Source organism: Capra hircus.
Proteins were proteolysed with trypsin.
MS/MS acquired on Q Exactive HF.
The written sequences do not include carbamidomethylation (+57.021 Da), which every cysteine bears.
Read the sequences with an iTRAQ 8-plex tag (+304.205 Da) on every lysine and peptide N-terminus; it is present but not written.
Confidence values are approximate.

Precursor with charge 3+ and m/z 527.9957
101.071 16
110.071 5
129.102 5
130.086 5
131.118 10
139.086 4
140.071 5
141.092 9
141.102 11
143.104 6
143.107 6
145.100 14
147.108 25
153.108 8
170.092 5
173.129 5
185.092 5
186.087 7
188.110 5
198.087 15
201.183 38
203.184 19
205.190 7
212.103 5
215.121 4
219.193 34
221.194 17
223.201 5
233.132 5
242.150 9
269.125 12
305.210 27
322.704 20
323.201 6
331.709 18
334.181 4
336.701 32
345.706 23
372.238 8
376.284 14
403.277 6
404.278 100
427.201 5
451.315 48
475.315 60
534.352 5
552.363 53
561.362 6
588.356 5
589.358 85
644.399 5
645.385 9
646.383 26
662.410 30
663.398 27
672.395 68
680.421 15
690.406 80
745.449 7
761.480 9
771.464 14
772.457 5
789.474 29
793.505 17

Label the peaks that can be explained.
451.315: y1, 552.363: y2, 680.421: y3, 793.505: y4, 404.278: b1, 475.315: b2, 589.358: b3, 690.406: b4, 789.474: b5, 534.352: y2-H2O, 662.410: y3-H2O, 663.398: y3-NH3, 331.709: y3-H2O 2+, 672.395: b4-H2O, 771.464: b5-H2O, 376.284: a1, 561.362: a3, 761.480: a5, 186.087: int(AN), 242.150: int(IQ), 101.071: immonium Q, 305.210: tag ion

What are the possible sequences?
VANTVIQTK
Chance of being right: 99%

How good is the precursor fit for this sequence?
theoretical_mz=527.9976; error=-3.7 ppm.